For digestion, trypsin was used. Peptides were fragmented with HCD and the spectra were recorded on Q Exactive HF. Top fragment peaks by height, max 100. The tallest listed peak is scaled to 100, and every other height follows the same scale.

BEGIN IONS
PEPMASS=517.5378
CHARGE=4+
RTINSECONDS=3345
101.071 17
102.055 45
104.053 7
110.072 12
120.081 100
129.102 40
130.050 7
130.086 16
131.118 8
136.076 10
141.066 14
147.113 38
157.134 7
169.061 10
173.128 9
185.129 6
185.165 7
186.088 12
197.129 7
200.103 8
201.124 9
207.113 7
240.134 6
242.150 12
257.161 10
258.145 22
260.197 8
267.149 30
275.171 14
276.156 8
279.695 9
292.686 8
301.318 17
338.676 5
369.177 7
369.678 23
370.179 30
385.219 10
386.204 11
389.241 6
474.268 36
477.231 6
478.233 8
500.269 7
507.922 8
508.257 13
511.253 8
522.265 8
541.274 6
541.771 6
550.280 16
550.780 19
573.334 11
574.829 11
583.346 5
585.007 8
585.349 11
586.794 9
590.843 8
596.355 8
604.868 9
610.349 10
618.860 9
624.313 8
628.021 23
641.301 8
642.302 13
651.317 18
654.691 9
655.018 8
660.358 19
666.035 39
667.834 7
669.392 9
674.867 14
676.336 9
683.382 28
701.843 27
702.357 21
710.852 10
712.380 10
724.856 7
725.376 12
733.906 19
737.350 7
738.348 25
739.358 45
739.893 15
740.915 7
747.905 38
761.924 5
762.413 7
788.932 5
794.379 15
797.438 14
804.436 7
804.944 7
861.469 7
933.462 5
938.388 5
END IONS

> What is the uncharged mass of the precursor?
M = (m/z − 1.00728) × 4 = 2066.122 Da.

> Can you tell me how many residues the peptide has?
Number of residues: 18.

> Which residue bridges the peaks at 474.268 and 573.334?
They sit 99.066 apart, and that matches valine (V) (residue mass 99.068).

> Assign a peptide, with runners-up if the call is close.
ANEALRLRLQAEEVAQQK (99%)

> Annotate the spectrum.
147.113 [y1], 275.171 [y2], 474.268 [y4], 573.334 [y5], 585.007 [y15+++], 628.021 [y16+++], 666.035 [y17+++], 186.088 [b2], 583.346 [b10++], 618.860 [b11++], 683.382 [b12++], 747.905 [b13++], 797.438 [b14++], 129.102 [y1-H2O], 130.086 [y1-NH3], 257.161 [y2-H2O], 258.145 [y2-NH3], 385.219 [y3-H2O], 386.204 [y3-NH3], 169.061 [b2-NH3], 574.829 [b10-NH3++], 610.349 [b11-NH3++], 674.867 [b12-NH3++], 788.932 [b14-NH3++], 101.071 [immonium Q], 102.055 [immonium E]

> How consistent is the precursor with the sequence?
The theoretical m/z is 517.5381, which gives an error of -0.6 ppm.

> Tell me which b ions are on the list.
b2, b10, b11, b12, b13 and b14.

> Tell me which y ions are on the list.
y1, y2, y4, y5, y15, y16 and y17.